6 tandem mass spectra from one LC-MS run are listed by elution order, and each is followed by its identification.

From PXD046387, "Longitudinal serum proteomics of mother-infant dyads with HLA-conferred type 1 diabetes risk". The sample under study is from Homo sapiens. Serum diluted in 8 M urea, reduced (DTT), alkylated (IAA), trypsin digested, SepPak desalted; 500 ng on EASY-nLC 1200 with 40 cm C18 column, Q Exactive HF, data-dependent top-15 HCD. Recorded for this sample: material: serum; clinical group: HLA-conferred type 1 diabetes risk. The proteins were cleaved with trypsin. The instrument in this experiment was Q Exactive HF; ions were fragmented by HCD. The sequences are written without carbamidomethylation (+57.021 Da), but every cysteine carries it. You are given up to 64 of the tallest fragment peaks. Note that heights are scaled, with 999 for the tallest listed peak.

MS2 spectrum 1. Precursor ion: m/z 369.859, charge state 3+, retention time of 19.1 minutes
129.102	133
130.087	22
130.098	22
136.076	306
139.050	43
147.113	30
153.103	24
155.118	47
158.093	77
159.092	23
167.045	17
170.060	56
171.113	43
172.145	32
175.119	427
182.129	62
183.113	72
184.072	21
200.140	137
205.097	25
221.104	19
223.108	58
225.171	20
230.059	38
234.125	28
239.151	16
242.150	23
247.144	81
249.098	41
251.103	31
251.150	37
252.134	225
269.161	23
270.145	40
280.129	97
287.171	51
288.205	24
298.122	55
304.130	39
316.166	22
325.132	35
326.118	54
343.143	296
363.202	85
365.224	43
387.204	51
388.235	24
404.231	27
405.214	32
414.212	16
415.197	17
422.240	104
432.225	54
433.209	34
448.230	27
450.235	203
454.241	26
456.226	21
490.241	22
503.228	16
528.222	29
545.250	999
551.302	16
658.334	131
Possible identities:
1. KASYLD[-18.0106]CIR	90%
Modified residues: dehydration on D6
Explained peaks: [(136.076, "imm Y"), (158.093, "y1-NH3"), (172.145, "a2"), (175.119, "y1"), (182.129, "b2-H2O"), (183.113, "b2-NH3"), (200.140, "b2"), (223.108, "int. SY-CO"), (251.103, "int. SY"), (269.161, "b3-H2O"), (270.145, "b3-NH3"), (287.171, "b3"), (288.205, "y2"), (422.240, "a4"), (432.225, "b4-H2O"), (433.209, "b4-NH3"), (448.230, "y3"), (450.235, "b4"), (490.241, "y8 2+"), (528.222, "y4-NH3"), (545.250, "y4"), (658.334, "y5")]

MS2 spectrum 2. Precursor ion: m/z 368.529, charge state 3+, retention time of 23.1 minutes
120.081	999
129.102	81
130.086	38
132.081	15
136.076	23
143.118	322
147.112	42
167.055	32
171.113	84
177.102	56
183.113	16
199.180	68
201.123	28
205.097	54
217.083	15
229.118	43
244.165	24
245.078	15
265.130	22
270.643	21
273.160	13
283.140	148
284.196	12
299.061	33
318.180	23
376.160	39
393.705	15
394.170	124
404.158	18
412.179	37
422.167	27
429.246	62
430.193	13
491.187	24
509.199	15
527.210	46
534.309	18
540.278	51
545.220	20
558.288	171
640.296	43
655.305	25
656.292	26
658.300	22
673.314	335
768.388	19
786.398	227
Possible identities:
1. FGLLDED[-18.0106]GKK	85%
Modified residues: dehydration on D7
Explained peaks: [(120.081, "imm F"), (129.102, "y1-H2O"), (130.086, "y1-NH3"), (143.118, "int. GL-CO"), (147.112, "y1"), (171.113, "int. GL"), (177.102, "a2"), (201.123, "int. LD-CO"), (205.097, "b2"), (217.083, "int. DE-CO"), (229.118, "int. LD"), (245.078, "int. DE"), (270.643, "y5-H2O 2+"), (283.140, "int. D[-18.0106]GK"), (284.196, "int. GLL"), (318.180, "b3"), (393.705, "y7 2+"), (429.246, "y4"), (540.278, "y5-H2O"), (558.288, "y5"), (655.305, "y6-H2O"), (656.292, "y6-NH3"), (673.314, "y6"), (768.388, "y7-H2O"), (786.398, "y7")]

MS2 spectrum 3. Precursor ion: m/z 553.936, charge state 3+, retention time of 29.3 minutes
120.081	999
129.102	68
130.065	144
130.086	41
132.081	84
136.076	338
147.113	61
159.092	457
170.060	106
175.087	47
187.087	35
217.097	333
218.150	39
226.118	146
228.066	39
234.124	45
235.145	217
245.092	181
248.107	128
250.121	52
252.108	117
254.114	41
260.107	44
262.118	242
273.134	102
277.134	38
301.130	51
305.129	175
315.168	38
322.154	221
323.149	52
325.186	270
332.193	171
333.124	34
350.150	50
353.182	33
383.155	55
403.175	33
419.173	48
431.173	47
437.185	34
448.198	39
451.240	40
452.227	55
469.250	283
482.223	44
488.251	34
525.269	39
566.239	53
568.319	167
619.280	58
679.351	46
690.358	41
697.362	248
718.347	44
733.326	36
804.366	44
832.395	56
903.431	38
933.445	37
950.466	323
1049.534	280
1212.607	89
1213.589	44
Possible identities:
1. FNWYVD[-18.0106]GVEVHNAK	85%
Modified residues: dehydration on D6
Explained peaks: [(120.081, "imm F"), (129.102, "y1-H2O"), (130.086, "y1-NH3"), (136.076, "imm Y"), (147.113, "y1"), (159.092, "imm W"), (218.150, "y2"), (234.124, "a2"), (245.092, "b2-NH3"), (252.108, "int. HN"), (254.114, "int. VD[-18.0106]G"), (262.118, "b2"), (273.134, "int. NW-CO"), (301.130, "int. NW"), (315.168, "y3-NH3"), (322.154, "int. WY-CO"), (332.193, "y3"), (350.150, "int. WY"), (353.182, "int. VD[-18.0106]GV"), (383.155, "int. D[-18.0106]GVE"), (431.173, "b3-NH3"), (448.198, "b3"), (451.240, "y4-H2O"), (452.227, "y4-NH3"), (469.250, "y4"), (525.269, "y10 2+"), (568.319, "y5"), (679.351, "y6-H2O"), (697.362, "y6"), (933.445, "y9-NH3"), (950.466, "y9"), (1049.534, "y10"), (1212.607, "y11")]

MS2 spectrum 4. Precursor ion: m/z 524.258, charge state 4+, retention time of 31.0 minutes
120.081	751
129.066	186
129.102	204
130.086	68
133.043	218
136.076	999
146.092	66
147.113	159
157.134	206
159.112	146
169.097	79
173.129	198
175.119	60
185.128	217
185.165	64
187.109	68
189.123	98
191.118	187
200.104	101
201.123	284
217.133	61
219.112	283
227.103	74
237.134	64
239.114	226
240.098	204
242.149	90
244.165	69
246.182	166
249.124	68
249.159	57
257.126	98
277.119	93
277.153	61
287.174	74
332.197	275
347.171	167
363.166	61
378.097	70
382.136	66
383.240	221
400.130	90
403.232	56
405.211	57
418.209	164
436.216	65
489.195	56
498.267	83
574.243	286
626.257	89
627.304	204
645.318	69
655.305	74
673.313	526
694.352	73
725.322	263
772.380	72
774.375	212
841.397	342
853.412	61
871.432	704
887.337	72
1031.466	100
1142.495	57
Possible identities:
1. IAFAQYLQQCPFEDHVK	99%
Modified residues: only the fixed ones; Termini: one end was not made by the enzyme
Explained peaks: [(120.081, "imm F"), (129.102, "y1-H2O"), (130.086, "y1-NH3"), (133.043, "imm C(cam)"), (136.076, "imm Y"), (147.113, "y1"), (157.134, "a2"), (185.128, "b2"), (191.118, "int. AF-CO"), (200.104, "int. AQ"), (219.112, "int. AF"), (237.134, "int. HV"), (242.149, "int. LQ"), (246.182, "y2"), (249.124, "int. FE-CO"), (249.159, "int. YL-CO"), (257.126, "int. QQ"), (277.119, "int. FE"), (277.153, "int. YL"), (332.197, "b3"), (347.171, "int. FAQ"), (363.166, "int. AQY"), (382.136, "int. EDH"), (383.240, "y3"), (403.232, "b4"), (405.211, "int. QYL"), (418.209, "int. AFAQ"), (436.216, "y7 2+"), (489.195, "int. PFED"), (498.267, "y4"), (626.257, "int. PFEDH"), (627.304, "y5"), (694.352, "b6"), (725.322, "int. PFEDHV"), (774.375, "y6"), (853.412, "y7-H2O"), (871.432, "y7"), (1031.466, "y8"), (1142.495, "y9-NH3")]

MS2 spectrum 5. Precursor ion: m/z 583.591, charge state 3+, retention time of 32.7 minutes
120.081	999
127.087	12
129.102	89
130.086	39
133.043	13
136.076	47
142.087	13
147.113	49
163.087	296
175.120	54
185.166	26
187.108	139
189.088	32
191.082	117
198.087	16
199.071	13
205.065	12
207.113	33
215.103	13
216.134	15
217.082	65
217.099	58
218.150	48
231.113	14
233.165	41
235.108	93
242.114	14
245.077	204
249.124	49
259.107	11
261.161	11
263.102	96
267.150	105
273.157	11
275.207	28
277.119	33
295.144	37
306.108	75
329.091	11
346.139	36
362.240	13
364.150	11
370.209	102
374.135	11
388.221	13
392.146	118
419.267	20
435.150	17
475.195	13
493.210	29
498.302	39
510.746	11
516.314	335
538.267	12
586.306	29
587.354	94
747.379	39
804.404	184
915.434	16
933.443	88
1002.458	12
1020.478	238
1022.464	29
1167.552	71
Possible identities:
1. [+43.0058]-FDEFFSEGCAPGSKK	85%
Modified residues: carbamylation on the N-terminus
Explained peaks: [(120.081, "imm F"), (129.102, "y1-H2O"), (130.086, "y1-NH3"), (133.043, "imm C(cam)"), (147.113, "y1"), (163.087, "a1"), (189.088, "int. SE-CO"), (191.082, "b1"), (199.071, "int. SE-H2O"), (207.113, "int. FS-CO"), (216.134, "int. SK"), (217.082, "int. SE"), (217.099, "int. FS-H2O"), (235.108, "int. FS"), (242.114, "int. PGS"), (245.077, "int. DE"), (249.124, "int. EF-CO"), (259.107, "int. EF-H2O"), (267.150, "int. FF-CO"), (273.157, "int. GSK"), (275.207, "y2"), (277.119, "int. EF"), (295.144, "int. FF"), (306.108, "b2"), (346.139, "int. FSE-H2O"), (362.240, "y3"), (364.150, "int. FSE"), (370.209, "int. PGSK"), (374.135, "int. DEF-H2O"), (392.146, "int. DEF"), (419.267, "y4"), (435.150, "b3"), (498.302, "y5-H2O"), (510.746, "y10 2+"), (516.314, "y5"), (587.354, "y6"), (747.379, "y7"), (804.404, "y8"), (915.434, "y9-H2O"), (933.443, "y9"), (1002.458, "y10-H2O"), (1020.478, "y10"), (1167.552, "y11")]

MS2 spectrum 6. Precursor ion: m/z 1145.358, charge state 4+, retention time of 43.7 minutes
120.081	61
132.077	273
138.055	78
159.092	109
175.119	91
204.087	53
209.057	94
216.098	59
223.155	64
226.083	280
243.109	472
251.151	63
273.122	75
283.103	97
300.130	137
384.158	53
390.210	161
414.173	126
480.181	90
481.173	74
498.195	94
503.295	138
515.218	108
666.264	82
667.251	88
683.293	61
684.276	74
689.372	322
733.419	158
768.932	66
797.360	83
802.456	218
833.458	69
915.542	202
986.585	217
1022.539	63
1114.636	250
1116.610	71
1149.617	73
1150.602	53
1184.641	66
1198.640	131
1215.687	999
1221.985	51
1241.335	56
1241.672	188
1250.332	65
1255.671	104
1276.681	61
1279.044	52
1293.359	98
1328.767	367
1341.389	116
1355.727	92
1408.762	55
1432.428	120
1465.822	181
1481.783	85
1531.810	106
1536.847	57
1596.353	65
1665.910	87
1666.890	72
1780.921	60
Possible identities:
1. NQGNTWLTAFVLK[+43.0058]TFAQARAYIFIDEAHITQALIWLSQR	85%
Modified residues: carbamylation on K13
Explained peaks: [(120.081, "imm F"), (159.092, "imm W"), (175.119, "y1"), (216.098, "int. NT"), (223.155, "int. HI-CO"), (226.083, "b2-NH3"), (243.109, "b2"), (251.151, "int. HI"), (273.122, "int. GNT"), (283.103, "b3-NH3"), (300.130, "b3"), (390.210, "y3"), (414.173, "b4"), (498.195, "b5-NH3"), (503.295, "y4"), (515.218, "b5"), (683.293, "b6-H2O"), (684.276, "b6-NH3"), (689.372, "y5"), (733.419, "y12 2+"), (768.932, "y13 2+"), (797.360, "b7-NH3"), (802.456, "y6"), (833.458, "y14 2+"), (915.542, "y7"), (986.585, "y8"), (1114.636, "y9"), (1150.602, "y19-NH3 2+"), (1198.640, "y10-NH3"), (1215.687, "y10"), (1255.671, "y32 3+"), (1293.359, "y33 3+"), (1328.767, "y11"), (1465.822, "y12"), (1531.810, "y26 2+"), (1536.847, "y13"), (1665.910, "y14"), (1780.921, "y15")]